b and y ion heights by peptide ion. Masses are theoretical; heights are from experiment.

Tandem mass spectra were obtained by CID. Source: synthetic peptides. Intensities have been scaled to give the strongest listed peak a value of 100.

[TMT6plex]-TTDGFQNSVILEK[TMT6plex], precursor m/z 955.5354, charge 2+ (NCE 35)
331.218 6 b1
376.276 24 y1
432.266 6 b2
505.318 17 y2
547.292 100 b3
604.314 7 b4
618.402 33 y3
731.486 27 y4
751.382 12 b5
830.555 9 y5
879.441 14 b6
917.587 13 y6
993.484 9 b7
1031.630 13 y7
1080.516 10 b8
1159.688 9 y8
1179.584 16 b9
1292.668 21 b10
1306.757 4 y9
1363.778 81 y10
1405.752 11 b11
1478.805 6 y11
1534.795 16 b12
1579.853 6 y12

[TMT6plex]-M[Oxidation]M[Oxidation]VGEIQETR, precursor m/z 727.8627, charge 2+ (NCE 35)
276.167 72 y2
377.206 17 b1
388.201 4 y6++
405.209 7 y3
524.241 9 b2
533.268 10 y4
623.309 13 b3
646.352 100 y5
680.331 7 b4
775.394 3 y6
809.373 45 b5
832.416 28 y7
922.458 21 b6
931.484 19 y8
1050.516 17 b7
1078.520 15 y9
1179.559 61 b8
1280.606 8 b9

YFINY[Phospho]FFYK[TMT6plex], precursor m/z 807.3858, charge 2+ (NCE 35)
311.139 23 b2
376.276 70 y1
424.223 7 b3
538.266 12 b4
539.339 89 y2
595.778 21 y6++
652.320 94 y7++
686.407 64 y3
725.854 16 y8++
781.296 91 b5
833.476 100 y4
928.364 29 b6
1075.432 33 b7
1076.505 44 y5
1190.548 62 y6
1238.496 29 b8
1303.633 10 y7
1450.701 2 y8

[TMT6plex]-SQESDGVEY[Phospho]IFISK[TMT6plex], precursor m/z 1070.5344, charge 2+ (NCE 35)
317.202 3 b1
376.276 26 y1
445.261 8 b2
463.308 29 y2
574.303 19 b3
576.392 14 y3
604.812 4 y7++
661.335 11 b4
723.460 25 y4
740.370 3 y10++
776.362 100 b5
783.886 4 y11++
833.384 7 b6
836.544 12 y5
848.408 3 y12++
912.437 9 y13++
932.452 16 b7
1061.495 71 b8
1079.574 6 y6
1208.617 6 y7
1304.525 6 b9
1307.685 4 y8
1364.706 83 y9
1417.609 9 b10
1479.733 9 y10
1564.677 9 b11
1566.765 14 y11
1677.761 11 b12
1695.808 1 y12
1764.793 6 b13

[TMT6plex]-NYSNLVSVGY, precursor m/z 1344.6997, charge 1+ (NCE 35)
507.276 5 b2
594.308 6 b3
708.351 29 b4
821.435 60 b5
920.504 100 b6
1007.536 55 b7
1106.604 44 b8
1163.626 39 b9

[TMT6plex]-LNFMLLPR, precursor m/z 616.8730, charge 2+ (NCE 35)
175.119 3 y1
272.172 18 y2
315.194 13 y5++
343.254 22 b1
385.256 9 y3
457.297 18 b2
498.340 10 y4
604.366 23 b3
629.380 14 y5
735.406 42 b4
776.449 21 y6
848.490 83 b5
890.492 64 y7
961.574 100 b6
1058.627 7 b7

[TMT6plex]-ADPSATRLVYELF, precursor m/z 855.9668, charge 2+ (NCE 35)
301.207 5 b1
416.234 70 b2
464.756 2 b7++
513.287 5 b3
571.276 3 y4
600.319 2 b4
652.364 6 b10++
671.356 4 b5
716.885 30 b11++
772.404 2 b6
773.427 36 b12++
783.429 4 y6
1040.578 2 y8
1041.589 1 b8
1111.615 1 y9
1140.657 2 b9
1295.699 100 y11
1303.721 1 b10
1410.726 3 y12
1432.763 2 b11

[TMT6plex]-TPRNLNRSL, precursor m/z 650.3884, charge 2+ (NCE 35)
331.218 30 b1
375.235 10 y3
463.274 10 b6++
485.283 35 y8++
489.278 10 y4
541.325 100 b7++
584.372 80 b3
602.362 30 y5
698.415 10 b4
716.405 20 y6
811.499 5 b5
925.542 15 b6
969.559 15 y8

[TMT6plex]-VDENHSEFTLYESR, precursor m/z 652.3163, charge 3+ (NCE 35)
262.151 45 y2
277.632 2 y4++
329.239 5 b1
391.194 16 y3
412.709 66 b5++
444.266 50 b2
456.225 39 b6++
520.746 100 b7++
554.257 61 y4
566.269 7 y9++
573.308 45 b3
594.280 77 b8++
634.799 48 y10++
644.804 7 b9++
667.341 36 y5
687.351 73 b4
691.820 61 y11++
701.346 20 b10++
756.342 27 y12++
768.389 75 y6
782.878 18 b11++
813.855 11 y13++
824.410 16 b5
847.399 61 b12++
890.915 18 b13++
915.457 77 y7
1040.485 2 b7
1044.500 48 y8
1131.532 50 y9

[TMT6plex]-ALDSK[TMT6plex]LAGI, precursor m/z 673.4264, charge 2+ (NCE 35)
301.207 11 b1
414.291 10 b2
487.308 34 b5++
529.318 100 b3
543.850 57 b6++
579.368 93 b7++
607.879 44 b8++
616.350 61 b4
730.502 5 y5
817.534 100 y6
932.561 20 y7
973.608 1 b5
1045.646 18 y8